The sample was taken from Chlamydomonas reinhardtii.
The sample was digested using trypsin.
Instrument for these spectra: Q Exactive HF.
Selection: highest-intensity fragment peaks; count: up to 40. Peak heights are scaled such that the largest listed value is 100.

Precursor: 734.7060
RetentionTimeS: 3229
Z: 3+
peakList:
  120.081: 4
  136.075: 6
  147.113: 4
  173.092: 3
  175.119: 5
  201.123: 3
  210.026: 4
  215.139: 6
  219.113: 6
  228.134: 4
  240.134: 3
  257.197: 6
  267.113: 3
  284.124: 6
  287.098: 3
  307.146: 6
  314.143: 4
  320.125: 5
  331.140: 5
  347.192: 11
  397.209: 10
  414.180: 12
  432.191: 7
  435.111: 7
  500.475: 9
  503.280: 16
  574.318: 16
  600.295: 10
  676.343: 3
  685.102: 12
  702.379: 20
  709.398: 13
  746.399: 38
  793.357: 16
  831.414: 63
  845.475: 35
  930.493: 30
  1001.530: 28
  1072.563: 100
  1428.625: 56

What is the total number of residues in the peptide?
Its length is 23 residues.

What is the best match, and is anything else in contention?
* GC(+57.02)ITIIGGGDSVAAVEQAGVAEK (almost certain)

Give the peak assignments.
1072.56 = y_11, 831.41 = y_8, 930.49 = y_9, 1001.53 = y_10, 702.38 = y_7, 574.32 = y_6, 503.28 = y_5, 414.18 = b_4-H2O, 347.19 = y_3, 432.19 = b_4, 215.14 = int(IT), 331.14 = b_3, 228.13 = int(IGG), 147.11 = y_1, 287.10 = int(GGGD)

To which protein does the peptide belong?
Phosphoglycerate kinase, chloroplastic (P41758), residues 410 to 432; number of other genes with the same peptide: 1.

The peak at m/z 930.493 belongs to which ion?
Ion: y_9. m/z: 930.493. Corresponds to the last 9 residues (VEQAGVAEK), charge 1+.

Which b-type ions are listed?
b3 and b4.

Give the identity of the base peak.
m/z: 1072.563 | Ion: y_11 | Description: the last 11 residues (AAVEQAGVAEK), charge 1+